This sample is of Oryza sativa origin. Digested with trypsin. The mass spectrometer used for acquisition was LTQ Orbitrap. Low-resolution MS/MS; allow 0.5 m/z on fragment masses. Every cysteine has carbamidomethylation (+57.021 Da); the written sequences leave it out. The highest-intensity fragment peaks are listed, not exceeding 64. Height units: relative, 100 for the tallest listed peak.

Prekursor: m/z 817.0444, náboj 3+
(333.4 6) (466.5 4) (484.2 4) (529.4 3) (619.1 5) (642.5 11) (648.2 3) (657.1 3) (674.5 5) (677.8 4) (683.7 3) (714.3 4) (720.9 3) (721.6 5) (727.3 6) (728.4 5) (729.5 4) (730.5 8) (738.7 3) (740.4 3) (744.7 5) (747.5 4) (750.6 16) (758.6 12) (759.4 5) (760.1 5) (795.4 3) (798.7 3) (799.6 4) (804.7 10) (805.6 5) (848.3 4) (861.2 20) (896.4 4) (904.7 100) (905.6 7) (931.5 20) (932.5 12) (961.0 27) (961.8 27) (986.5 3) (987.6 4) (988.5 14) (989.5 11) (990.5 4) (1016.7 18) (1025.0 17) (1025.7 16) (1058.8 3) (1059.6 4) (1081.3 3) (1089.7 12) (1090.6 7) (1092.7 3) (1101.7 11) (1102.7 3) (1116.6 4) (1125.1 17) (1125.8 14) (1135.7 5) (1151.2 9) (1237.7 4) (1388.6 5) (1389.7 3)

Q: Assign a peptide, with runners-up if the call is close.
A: AEAEQISNQMEELKAEAEDWK, probability 0.99

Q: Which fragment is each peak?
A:
mz,ion
333.4,y2
1089.7,y9
674.5,y11(2+)
861.2,y14(2+)
904.7,y15(2+)
961.0,y16(2+)
1025.0,y17(2+)
1125.1,y19(2+)
750.6,y19(3+)
529.4,b5
642.5,b6
759.4,y6-H2O
1090.6,y9 iso1

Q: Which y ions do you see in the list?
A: y2, y9, y11, y14, y15, y16, y17 and y19.